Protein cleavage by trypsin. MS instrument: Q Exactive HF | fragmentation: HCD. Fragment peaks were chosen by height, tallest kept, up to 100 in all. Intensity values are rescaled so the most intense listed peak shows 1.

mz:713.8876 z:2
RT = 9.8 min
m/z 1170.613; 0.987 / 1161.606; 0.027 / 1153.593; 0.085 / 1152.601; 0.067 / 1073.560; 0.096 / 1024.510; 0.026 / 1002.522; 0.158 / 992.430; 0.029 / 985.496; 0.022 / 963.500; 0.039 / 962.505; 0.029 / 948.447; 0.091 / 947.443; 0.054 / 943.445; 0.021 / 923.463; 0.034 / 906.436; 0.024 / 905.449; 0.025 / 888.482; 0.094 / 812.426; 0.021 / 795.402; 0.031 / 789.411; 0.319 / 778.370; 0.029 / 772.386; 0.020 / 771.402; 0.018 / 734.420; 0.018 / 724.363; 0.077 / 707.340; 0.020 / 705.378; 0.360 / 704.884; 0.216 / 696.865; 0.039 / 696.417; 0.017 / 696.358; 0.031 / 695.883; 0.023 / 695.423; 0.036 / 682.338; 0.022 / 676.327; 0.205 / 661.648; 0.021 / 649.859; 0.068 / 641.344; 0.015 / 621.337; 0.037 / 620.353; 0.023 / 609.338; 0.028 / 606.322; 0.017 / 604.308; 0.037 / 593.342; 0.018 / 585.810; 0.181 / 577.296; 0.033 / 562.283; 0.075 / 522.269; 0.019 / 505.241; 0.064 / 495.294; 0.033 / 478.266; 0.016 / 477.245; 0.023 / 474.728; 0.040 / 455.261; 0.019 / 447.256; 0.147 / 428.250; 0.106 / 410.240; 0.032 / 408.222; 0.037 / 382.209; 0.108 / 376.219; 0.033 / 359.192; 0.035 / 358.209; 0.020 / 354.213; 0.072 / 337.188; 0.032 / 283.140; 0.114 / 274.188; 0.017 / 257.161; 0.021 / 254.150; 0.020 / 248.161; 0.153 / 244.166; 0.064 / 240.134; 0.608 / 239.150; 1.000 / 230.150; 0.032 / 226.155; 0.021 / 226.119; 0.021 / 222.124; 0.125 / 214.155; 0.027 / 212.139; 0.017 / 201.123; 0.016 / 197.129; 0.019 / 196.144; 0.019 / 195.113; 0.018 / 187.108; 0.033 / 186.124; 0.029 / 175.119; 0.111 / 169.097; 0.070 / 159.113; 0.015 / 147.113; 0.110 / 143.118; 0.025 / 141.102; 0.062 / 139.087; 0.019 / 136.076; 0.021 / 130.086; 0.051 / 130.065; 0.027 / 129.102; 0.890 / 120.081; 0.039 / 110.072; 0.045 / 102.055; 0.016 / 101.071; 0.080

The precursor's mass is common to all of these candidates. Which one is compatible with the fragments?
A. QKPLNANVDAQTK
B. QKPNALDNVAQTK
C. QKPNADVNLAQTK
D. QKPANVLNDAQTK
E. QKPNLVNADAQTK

D, that is, QKPANVLNDAQTK. b and y ions matched to peaks: 11 for A, 11 for B, 11 for C, 15 for D and 11 for E.

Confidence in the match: secure, 99%
Assigned peaks:
m/z 101.071: a1
m/z 129.102: y1-H2O
m/z 130.086: y1-NH3
m/z 141.102: internal PA-CO
m/z 147.113: y1
m/z 169.097: internal PA
m/z 226.155: internal KP
m/z 230.150: y2-H2O
m/z 239.150: b2-H2O
m/z 240.134: b2-NH3
m/z 248.161: y2
m/z 257.161: b2
m/z 283.140: internal PAN
m/z 337.188: b3-NH3
m/z 354.213: b3
m/z 358.209: y3-H2O
m/z 359.192: y3-NH3
m/z 376.219: y3
m/z 382.209: internal PANV
m/z 408.222: b4-NH3
m/z 447.256: y4
m/z 495.294: internal PANVL
m/z 522.269: b5-NH3
m/z 562.283: y5
m/z 577.296: y11-NH3²⁺
m/z 585.810: y11²⁺
m/z 609.338: internal PANVLN
m/z 620.353: b6-H2O
m/z 621.337: b6-NH3
m/z 641.344: y12-NH3²⁺
m/z 649.859: y12²⁺
m/z 676.327: y6
m/z 704.884: parent-H2O²⁺
m/z 705.378: parent-NH3²⁺
m/z 734.420: b7-NH3
m/z 771.402: y7-H2O
m/z 772.386: y7-NH3
m/z 789.411: y7
m/z 888.482: y8
m/z 962.505: b9-H2O
m/z 985.496: y9-NH3
m/z 1002.522: y9
m/z 1073.560: y10
m/z 1152.601: y11-H2O
m/z 1153.593: y11-NH3
m/z 1161.606: b11-H2O
m/z 1170.613: y11